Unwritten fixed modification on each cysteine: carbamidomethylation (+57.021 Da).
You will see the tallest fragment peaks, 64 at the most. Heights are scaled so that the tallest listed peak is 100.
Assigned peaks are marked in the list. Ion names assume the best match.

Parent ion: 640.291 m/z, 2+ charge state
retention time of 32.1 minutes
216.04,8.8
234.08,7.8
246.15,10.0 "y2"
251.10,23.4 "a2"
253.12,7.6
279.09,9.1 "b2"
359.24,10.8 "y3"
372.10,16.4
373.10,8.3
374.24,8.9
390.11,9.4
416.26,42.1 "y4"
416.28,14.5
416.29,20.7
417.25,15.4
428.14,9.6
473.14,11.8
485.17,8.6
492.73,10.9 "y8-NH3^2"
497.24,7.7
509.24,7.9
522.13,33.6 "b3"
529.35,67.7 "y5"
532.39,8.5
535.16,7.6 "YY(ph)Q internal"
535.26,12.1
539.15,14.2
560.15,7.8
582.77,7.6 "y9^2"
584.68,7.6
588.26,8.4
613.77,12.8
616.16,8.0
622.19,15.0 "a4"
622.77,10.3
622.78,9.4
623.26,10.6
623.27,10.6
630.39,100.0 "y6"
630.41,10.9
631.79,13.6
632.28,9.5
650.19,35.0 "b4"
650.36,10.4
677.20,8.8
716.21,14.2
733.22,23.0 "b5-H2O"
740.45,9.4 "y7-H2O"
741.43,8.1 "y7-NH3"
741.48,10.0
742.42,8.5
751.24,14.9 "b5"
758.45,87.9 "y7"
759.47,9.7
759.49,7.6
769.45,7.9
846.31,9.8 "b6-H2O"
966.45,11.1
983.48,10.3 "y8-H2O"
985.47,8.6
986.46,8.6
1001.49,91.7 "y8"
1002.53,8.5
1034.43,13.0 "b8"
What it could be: {"DYY(ph)QTLGLAR": "firm"}
Molecular formula: C54H83N14O20P | Calculated monoisotopic mass: 1278.5646 Da | Cleavages seen: 8 of 9 | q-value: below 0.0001 | Protein's organism: Homo sapiens

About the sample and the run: organism=Homo sapiens. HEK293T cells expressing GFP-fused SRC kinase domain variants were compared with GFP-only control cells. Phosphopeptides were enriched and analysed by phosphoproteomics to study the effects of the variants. Digest: trypsin.